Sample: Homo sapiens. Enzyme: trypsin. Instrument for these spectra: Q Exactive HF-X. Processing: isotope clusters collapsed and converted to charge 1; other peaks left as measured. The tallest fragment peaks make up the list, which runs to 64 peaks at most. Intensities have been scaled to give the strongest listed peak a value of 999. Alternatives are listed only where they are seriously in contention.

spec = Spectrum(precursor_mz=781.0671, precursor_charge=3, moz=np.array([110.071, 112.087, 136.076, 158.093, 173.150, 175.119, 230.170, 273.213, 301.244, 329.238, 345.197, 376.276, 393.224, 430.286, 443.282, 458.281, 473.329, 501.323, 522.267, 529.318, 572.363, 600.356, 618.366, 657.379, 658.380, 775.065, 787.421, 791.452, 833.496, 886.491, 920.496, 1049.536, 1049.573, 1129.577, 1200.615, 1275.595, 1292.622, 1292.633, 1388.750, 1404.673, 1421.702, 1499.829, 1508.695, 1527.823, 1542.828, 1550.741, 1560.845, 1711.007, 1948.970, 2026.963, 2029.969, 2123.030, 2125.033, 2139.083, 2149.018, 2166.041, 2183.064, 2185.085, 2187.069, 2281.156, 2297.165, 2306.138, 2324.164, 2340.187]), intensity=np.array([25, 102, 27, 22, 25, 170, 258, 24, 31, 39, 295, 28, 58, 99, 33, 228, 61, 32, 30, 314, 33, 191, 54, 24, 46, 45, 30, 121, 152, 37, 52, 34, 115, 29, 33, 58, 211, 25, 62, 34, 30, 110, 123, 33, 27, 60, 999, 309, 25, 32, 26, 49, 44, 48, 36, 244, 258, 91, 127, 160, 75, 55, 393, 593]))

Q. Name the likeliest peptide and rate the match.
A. (tmt)-MK(tmt)DTDNEEEIREAFR 99%

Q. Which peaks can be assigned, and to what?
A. 230.170 whole tag | 1292.622 y(10) | 175.119 y(1) | 833.496 b(3) | 1508.695 y(12) | 791.452 y(6) | 1049.573 b(5) | 112.087 R-NH3 immonium | 1550.741 b(9) | 393.224 y(3) | 1275.595 y(10)-NH3 | 920.496 y(7) | 775.065 parent-H2O³⁺ | 1404.673 b(8)-NH3 | 1049.536 y(8) | 1421.702 b(8) | 522.267 y(4) | 1948.970 b(12) | 158.093 y(1)-NH3

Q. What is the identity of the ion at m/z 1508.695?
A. mz=1508.695; ion=y(12); description=the last 12 residues (TDNEEEIREAFR), charge 1+

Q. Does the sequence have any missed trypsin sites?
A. It contains 2, located after K2 and R11.

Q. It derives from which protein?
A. Calmodulin-like protein 3 (CALML3, P27482), residues 77 to 91.

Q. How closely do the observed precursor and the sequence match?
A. The calculated m/z equals 781.0668; accordingly, the error equals +0.4 ppm.